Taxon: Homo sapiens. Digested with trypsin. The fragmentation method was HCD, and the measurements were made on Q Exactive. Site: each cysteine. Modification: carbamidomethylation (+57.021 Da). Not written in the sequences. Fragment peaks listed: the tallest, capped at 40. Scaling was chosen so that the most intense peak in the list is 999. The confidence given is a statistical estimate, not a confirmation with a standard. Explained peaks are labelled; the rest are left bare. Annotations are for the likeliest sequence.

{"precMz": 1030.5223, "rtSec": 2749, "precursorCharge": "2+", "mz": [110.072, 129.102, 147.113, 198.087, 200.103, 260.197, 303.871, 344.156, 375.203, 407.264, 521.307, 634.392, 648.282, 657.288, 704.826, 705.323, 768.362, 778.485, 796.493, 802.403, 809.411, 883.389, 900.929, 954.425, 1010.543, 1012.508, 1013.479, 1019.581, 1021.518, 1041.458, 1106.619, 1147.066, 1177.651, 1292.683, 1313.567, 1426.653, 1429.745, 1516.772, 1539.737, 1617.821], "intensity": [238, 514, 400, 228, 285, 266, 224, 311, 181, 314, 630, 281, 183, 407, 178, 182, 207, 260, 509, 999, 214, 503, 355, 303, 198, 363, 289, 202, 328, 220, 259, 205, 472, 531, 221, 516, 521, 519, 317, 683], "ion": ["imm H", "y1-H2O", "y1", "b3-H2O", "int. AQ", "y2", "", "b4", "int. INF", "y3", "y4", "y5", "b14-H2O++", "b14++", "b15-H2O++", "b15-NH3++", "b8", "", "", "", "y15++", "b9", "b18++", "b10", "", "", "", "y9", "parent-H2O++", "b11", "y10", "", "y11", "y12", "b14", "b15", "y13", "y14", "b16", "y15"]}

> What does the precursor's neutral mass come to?
Neutral mass: 2059.030 Da; formula: (m/z − 1.00728) × 2.

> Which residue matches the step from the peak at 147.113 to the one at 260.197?
That is a gap of 113.084, so it matches leucine or isoleucine (L/I) (residue mass 113.084).

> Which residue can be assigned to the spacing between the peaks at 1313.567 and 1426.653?
That is a gap of 113.086, so it matches leucine or isoleucine (L/I) (residue mass 113.084).

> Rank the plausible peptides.
GSAQVTSHDASTNGLINFIK
P(correct): 99%
Alternatives: none

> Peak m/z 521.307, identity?
The m/z 521.307 peak is y4, meaning the last 4 residues (NFIK), charge 1+.

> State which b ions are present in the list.
b4, b8, b9, b10, b11, b14, b15, b16 and b18.

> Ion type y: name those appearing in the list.
y1, y2, y3, y4, y5, y9, y10, y11, y12, y13, y14 and y15.